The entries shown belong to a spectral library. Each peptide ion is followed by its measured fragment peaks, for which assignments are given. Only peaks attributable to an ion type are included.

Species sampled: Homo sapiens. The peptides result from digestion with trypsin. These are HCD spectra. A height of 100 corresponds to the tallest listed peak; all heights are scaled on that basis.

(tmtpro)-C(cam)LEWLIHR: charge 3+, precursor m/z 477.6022
110.071	30% H immonium
112.087	4% R-17 immonium
156.592	3% y2^2
158.092	6% y1-17
159.092	100% W immonium
175.119	51% y1
213.135	3% y3^2
251.150	8% internal IH
272.176	6% internal WL-28
294.167	4% y2-18
295.151	20% y2-17
300.171	3% internal WL
305.215	14% intact tag
312.178	30% y2
354.203	7% y5-17^2
364.233	3% internal LIH
408.235	7% y3-17
425.262	55% y3
437.251	14% a1
465.246	95% b1
521.318	4% y4-17
538.345	54% y4
550.336	13% a2
578.330	40% b2
679.377	15% a3
707.372	66% b3
724.424	50% y5
835.455	7% y6-18
853.466	9% y6
865.457	6% a4
893.451	11% b4
Confidence: almost certain

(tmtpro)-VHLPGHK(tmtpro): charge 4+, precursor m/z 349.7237
110.071	100% H immonium
271.174	7% b2^2
294.693	6% y2^2
305.215	24% intact tag
323.205	2% y3^2
371.730	4% y4^2
376.287	8% a1
404.282	26% b1
451.320	24% y1
513.346	3% a2
541.344	10% b2
654.424	2% b3
Confidence: almost certain

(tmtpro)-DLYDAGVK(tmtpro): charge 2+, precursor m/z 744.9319
136.075	9% Y immonium
305.215	28% intact tag
420.243	78% b1
451.322	78% y1
505.335	10% a2
533.328	37% b2
550.391	15% y2
607.412	35% y3
668.398	11% a3
678.449	67% y4
696.391	24% b3
735.925	6% p-18^2
793.477	27% y5
811.418	100% b4
882.453	34% b5
939.475	46% b6
956.539	20% y6
1010.547	16% a7
1038.541	29% b7
1069.625	20% y7
Confidence: almost certain

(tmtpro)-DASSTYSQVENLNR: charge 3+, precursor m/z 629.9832
112.087	3% R-17 immonium
136.075	100% Y immonium
175.119	15% y1
200.139	3% internal QV-28
216.098	10% internal SQ
223.108	3% internal YS-28
228.134	3% internal QV
244.092	4% internal EN
251.102	3% internal YS
272.135	7% y2-17
289.161	8% y2
305.216	4% intact tag
315.165	7% internal SQV
343.162	3% internal VEN
402.245	5% y3
420.242	14% b1
491.279	17% b2
499.261	5% y4-17
516.288	18% y4
550.313	3% a3
560.299	5% b3-18
578.311	22% b3
627.321	4% y5-18
628.305	3% y5-17
637.348	4% a4
645.329	39% y5
647.332	23% b4-18
665.343	21% b4
727.370	4% y6-17
738.394	7% a5
744.397	34% y6
748.379	38% b5-18
766.390	33% b5
854.447	3% y7-18
855.430	10% y7-17
872.455	13% y7
901.458	3% a6
929.451	5% b6
942.464	5% y8-17
959.487	24% y8
998.475	5% b7-18
1016.487	3% b7
1122.550	6% y9
Confidence: almost certain

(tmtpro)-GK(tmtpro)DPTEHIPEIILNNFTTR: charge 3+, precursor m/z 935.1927
110.071	9% H immonium
175.119	5% y1
223.155	4% internal HI-28
227.102	5% internal PE
251.149	2% internal HI
340.186	6% internal IPE
453.270	3% internal IPEI
455.287	27% b3^2
465.207	5% internal PTEH
554.338	4% b5^2
578.290	3% internal PTEHI
609.853	2% b6-18^2
618.858	29% b6^2
638.321	3% y5
678.383	3% b7-18^2
687.387	58% b7^2
743.928	12% b8^2
752.364	4% y6
865.450	7% y7
909.565	17% b3
978.533	7% y8
1091.614	8% y9
1220.655	3% y10
1236.708	5% b6
1299.711	4% y11-18
1300.691	7% y11-17
1317.711	100% y11
1373.772	3% b7
1430.796	8% y12
1567.844	6% y13
1894.997	10% y16
Confidence: almost certain